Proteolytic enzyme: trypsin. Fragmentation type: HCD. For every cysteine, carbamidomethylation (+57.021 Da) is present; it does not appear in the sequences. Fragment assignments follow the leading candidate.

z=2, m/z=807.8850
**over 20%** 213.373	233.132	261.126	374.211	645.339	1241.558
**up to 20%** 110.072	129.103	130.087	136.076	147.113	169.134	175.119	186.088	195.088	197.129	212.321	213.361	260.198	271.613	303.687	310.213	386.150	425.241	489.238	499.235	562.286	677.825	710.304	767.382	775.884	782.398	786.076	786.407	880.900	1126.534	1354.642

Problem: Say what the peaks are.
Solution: immonium H = 110.072 | y(1)-H2O = 129.103 | y(1)-NH3 = 130.087 | y(1) = 147.113 | b(2)-CH4SO = 197.129 | a(2) = 233.132 | y(2) = 260.198 | b(2) = 261.126 | b(3)-CH4SO = 310.213 | b(3) = 374.211 | internal-PCQ = 386.150 | b(4)-CH4SO = 425.241 | b(4) = 489.238 | internal-PCQL = 499.235 | y(5) = 645.339 | y(11)^2 = 677.825 | prec-CH4SO^2 = 775.884 | y(6) = 782.398 | y(9) = 1126.534 | y(10) = 1241.558 | y(11) = 1354.642

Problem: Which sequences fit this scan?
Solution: M(ox)LLDSEQHPCQLK [very high, 99%]

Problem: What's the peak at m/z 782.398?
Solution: The identity of the m/z 782.398 peak is y(6): the last 6 residues (HPCQLK), charge 1+.